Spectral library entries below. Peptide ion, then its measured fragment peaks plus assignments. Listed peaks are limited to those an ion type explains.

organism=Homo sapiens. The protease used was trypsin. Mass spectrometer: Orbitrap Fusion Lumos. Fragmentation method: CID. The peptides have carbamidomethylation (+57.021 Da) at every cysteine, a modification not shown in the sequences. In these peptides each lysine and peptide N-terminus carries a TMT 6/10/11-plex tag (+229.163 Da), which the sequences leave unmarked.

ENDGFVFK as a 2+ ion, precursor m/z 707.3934
[359.215,8] [b1+] [376.282,16] [y1+] [473.240,7] [b2+] [523.338,24] [y2+]
[622.402,13] [y3+] [645.293,6] [b4+] [769.484,4] [y4+] [792.371,13] [b5+]
[826.519,100] [y5+] [891.423,18] [b6+] [941.545,9] [y6+] [1038.476,14] [b7+]
[1055.560,14] [y7+]
Estimated confidence: 99%

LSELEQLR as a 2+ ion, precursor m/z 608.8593
[315.247,16] [a1+] [343.245,27] [b1+] [430.298,15] [b2+] [658.406,71] [y5+]
[672.415,44] [b4+] [787.426,18] [y6+] [874.453,100] [y7+] [929.526,86] [b6+]
[1024.557,12] [b7-H2O+]
Estimated confidence: 99%

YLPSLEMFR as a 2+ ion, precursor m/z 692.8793
[393.224,50] [b1+] [478.337,15] [a2+] [506.308,57] [b2+] [775.500,4] [a5+]
[782.387,4] [y6+] [803.500,14] [b5+] [879.431,100] [y7+] [904.523,7] [a6+]
[932.560,58] [b6+] [992.496,44] [y8+] [1063.576,27] [b7+] [1210.647,15] [b8+]
Estimated confidence: 99%